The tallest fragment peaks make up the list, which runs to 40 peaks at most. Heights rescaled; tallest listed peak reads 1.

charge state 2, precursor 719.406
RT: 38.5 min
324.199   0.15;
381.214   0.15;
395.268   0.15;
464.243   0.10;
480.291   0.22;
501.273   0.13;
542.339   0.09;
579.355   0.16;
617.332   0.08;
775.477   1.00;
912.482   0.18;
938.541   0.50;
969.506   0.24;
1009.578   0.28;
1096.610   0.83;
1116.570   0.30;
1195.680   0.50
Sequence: EIVSAYPVVVFSK (0.99)
Theoretical neutral mass: 1436.7915 Da
Intensity explained: 72%
Measured neutral mass: 1436.797 Da
Residues whose order the peaks leave open: E1-I2, P7-V8, F11-K13
Peak annotations:
324.199   0.15 "?";
381.214   0.15 "y3";
395.268   0.15 "int. PVVV";
464.243   0.10 "?";
480.291   0.22 "?";
501.273   0.13 "?";
542.339   0.09 "int. PVVVF";
579.355   0.16 "y5";
617.332   0.08 "?";
775.477   1.00 "y7";
912.482   0.18 "?";
938.541   0.50 "y8";
969.506   0.24 "?";
1009.578   0.28 "y9";
1096.610   0.83 "y10";
1116.570   0.30 "?";
1195.680   0.50 "y11"

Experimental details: Origin (species): Arabidopsis thaliana. Conditions of this sample: strain: Col-0; time: 2.5 weeks growth; medium: soil, 16 hour photoperiod. For digestion, trypsin was used. For these measurements the instrument was Q Exactive.